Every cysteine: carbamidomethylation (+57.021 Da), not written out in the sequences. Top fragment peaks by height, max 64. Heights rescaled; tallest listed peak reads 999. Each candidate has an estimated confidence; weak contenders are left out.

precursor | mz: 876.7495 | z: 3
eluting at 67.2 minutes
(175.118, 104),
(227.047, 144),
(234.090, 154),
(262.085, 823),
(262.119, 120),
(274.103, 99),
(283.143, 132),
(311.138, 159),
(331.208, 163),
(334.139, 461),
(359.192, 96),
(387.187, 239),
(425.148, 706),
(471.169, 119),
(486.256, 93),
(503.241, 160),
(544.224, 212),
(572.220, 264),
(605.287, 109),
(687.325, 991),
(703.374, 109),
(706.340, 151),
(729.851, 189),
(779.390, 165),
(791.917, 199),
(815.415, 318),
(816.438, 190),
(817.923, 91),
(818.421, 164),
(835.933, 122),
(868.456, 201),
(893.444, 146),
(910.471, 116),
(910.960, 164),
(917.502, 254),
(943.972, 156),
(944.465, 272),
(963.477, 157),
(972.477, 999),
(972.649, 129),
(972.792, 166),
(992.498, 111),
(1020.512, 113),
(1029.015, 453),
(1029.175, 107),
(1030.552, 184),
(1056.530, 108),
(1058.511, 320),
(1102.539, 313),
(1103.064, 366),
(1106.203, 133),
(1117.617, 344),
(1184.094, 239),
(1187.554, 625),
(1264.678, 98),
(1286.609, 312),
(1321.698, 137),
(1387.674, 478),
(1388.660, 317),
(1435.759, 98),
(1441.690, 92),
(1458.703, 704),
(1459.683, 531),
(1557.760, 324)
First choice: TCYFIGTDIVATVENEKPSPCAR
Est. probability: 99%
Elemental formula: C113H178N30O38S2 | From protein: Voltage-dependent L-type calcium channel subunit alpha-1S (Cacna1s, Q02789) | Protein positions: 225-247 | Neutral mass: 2627.227 Da
Annotation:
(175.118, 104) "y1",
(227.047, 144) "?",
(234.090, 154) "a2",
(262.085, 823) "b2",
(262.119, 120) "?",
(274.103, 99) "int. GTD",
(283.143, 132) "int. YF-CO",
(311.138, 159) "int. YF",
(331.208, 163) "?",
(334.139, 461) "?",
(359.192, 96) "?",
(387.187, 239) "int. IGTD",
(425.148, 706) "b3",
(471.169, 119) "int. CYF",
(486.256, 93) "?",
(503.241, 160) "y4",
(544.224, 212) "a4",
(572.220, 264) "b4",
(605.287, 109) "?",
(687.325, 991) "y6",
(703.374, 109) "?",
(706.340, 151) "?",
(729.851, 189) "y13++",
(779.390, 165) "y14++",
(791.917, 199) "?",
(815.415, 318) "y7",
(816.438, 190) "?",
(817.923, 91) "?",
(818.421, 164) "?",
(835.933, 122) "y15++",
(868.456, 201) "?",
(893.444, 146) "y16++",
(910.471, 116) "?",
(910.960, 164) "?",
(917.502, 254) "?",
(943.972, 156) "y17++",
(944.465, 272) "y8",
(963.477, 157) "y18-H2O++",
(972.477, 999) "y18++",
(972.649, 129) "?",
(972.792, 166) "?",
(992.498, 111) "?",
(1020.512, 113) "y19-NH3++",
(1029.015, 453) "y19++",
(1029.175, 107) "?",
(1030.552, 184) "?",
(1056.530, 108) "?",
(1058.511, 320) "y9",
(1102.539, 313) "y20++",
(1103.064, 366) "?",
(1106.203, 133) "?",
(1117.617, 344) "?",
(1184.094, 239) "y21++",
(1187.554, 625) "y10",
(1264.678, 98) "?",
(1286.609, 312) "y11",
(1321.698, 137) "?",
(1387.674, 478) "y12",
(1388.660, 317) "?",
(1435.759, 98) "?",
(1441.690, 92) "b13",
(1458.703, 704) "y13",
(1459.683, 531) "?",
(1557.760, 324) "y14"
Apparently also in the isolation window: GIFNGFSITLKEDGVR, charge 2, m/z 876.97; its peaks: y3 331.208, y6 703.374, y8 917.502, y10 1117.617, y13 1435.759

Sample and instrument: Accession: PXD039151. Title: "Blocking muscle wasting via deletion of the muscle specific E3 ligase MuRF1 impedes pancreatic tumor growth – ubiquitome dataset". Taxonomy: Mus musculus. Protease for the digest: trypsin. Tandem mass spectra were obtained on Orbitrap Fusion Lumos by means of HCD fragmentation.